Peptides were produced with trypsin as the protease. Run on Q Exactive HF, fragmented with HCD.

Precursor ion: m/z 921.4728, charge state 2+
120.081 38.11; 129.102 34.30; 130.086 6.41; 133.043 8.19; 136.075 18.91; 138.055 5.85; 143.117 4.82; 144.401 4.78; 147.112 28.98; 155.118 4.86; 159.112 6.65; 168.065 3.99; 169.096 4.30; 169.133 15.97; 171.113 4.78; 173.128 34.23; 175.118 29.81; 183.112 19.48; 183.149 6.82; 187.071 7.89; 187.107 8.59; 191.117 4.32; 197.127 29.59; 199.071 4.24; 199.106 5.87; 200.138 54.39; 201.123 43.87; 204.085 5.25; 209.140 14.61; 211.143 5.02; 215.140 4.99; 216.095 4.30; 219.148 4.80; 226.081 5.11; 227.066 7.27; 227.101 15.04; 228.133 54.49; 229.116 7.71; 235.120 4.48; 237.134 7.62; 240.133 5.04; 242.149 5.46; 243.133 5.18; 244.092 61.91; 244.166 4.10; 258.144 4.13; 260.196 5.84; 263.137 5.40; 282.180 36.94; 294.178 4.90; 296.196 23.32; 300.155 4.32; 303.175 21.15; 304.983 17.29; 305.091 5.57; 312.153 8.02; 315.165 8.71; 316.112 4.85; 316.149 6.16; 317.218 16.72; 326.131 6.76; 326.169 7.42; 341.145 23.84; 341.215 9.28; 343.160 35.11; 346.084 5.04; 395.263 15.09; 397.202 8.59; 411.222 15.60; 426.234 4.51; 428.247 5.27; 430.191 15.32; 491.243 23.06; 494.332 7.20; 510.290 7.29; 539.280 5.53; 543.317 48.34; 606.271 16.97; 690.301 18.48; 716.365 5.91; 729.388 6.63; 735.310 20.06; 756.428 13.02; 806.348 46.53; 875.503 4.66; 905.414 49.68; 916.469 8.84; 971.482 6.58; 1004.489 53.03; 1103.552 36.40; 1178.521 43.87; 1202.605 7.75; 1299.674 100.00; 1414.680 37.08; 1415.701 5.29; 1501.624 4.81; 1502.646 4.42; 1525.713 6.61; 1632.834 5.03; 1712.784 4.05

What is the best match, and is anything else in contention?
1. LSVQDPVVVVAEDSQEK [very high]

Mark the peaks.
147.112	y1
491.243	y4
606.271	y5
735.310	y6
806.348	y7
905.414	y8
1004.489	y9
1103.552	y10
1299.674	y12
201.123	b2
428.247	b4
129.102	y1-H2O
130.086	y1-NH3
258.144	y2-H2O
1525.713	y14-NH3
183.112	b2-H2O
282.180	b3-H2O
411.222	b4-NH3
173.128	a2
296.196	int. PVV
300.155	int. VAE
312.153	int. DPV
315.165	int. SVQ
316.112	int. AED
341.145	int. QDP
343.160	int. VQD
395.263	int. PVVV
430.191	int. SVQD
494.332	int. PVVVV
Probable second peptide in the scan: NLIDEDGNNQWPEGLK, 2+, precursor 921.43. Ions: b2 228.133, y2 260.196, y3 317.218, b3 341.215, y6 729.388, y8 971.482